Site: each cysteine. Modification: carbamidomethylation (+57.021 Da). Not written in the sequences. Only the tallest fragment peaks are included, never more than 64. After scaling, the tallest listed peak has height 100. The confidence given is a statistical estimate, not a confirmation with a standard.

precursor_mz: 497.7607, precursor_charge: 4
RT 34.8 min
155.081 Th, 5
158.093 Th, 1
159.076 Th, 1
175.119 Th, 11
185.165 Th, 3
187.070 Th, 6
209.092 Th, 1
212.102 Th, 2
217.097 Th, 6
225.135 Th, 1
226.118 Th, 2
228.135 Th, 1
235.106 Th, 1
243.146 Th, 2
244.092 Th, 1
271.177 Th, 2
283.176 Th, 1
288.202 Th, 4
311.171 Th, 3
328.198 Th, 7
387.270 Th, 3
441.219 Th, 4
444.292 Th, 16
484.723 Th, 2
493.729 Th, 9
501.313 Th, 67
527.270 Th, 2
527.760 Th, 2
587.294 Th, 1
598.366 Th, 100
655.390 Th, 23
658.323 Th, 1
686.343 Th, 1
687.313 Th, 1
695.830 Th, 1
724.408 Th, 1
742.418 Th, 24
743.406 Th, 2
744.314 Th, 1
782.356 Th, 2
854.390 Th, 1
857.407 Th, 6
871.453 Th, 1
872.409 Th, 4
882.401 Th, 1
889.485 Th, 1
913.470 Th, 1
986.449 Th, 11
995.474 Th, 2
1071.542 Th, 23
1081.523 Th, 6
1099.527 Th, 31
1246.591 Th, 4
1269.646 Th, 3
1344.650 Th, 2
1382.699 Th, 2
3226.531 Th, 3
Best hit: NKKGEEGEGGLFSGPGGVLR (98%)
Mods: none
Precursor error: +0.7 ppm
Cleavages seen: 13 of 19
From protein: Actin cytoskeleton-regulatory complex protein SLA1 (SMACR_00471, A0A8S9A407)
Position in protein: 727-746
Matched peaks:
598.366  y(6)
501.313  y(5)
1099.527  b(11)
742.418  y(8)
655.390  y(7)
1071.542  a(11)
444.292  y(4)
175.119  y(1)
986.449  b(10)
493.729  b(10)^2
328.198  y(7)^2
1081.523  b(11)-H2O
187.070  int GE
217.097  int FS-H2O
155.081  int GP
1246.591  b(12)
872.409  b(8)
288.202  y(2)
311.171  int PGGV
387.270  y(3)
226.118  b(2)-NH3
484.723  b(10)-H2O^2
212.102  int GPG
271.177  y(2)-NH3
243.146  b(2)
158.093  y(1)-NH3
854.390  b(8)-H2O
228.135  int GGL
724.408  y(8)-H2O
225.135  b(2)-H2O
235.106  int FS
889.485  y(9)
695.830  b(14)^2
687.313  b(14)-NH3^2
686.343  b(6)
159.076  int GE-CO
658.323  b(13)-H2O^2
244.092  int GEG

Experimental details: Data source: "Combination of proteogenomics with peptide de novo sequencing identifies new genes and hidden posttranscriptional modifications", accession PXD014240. Derived from Sordaria macrospora. Experimental condition: strain: R19027 (wild type); genotype: wild type; genome: PRJNA391581; material: mycelium; time: 7 days; medium: BMM liquid medium; method: trypsin digestion, pH 8. Digest: trypsin.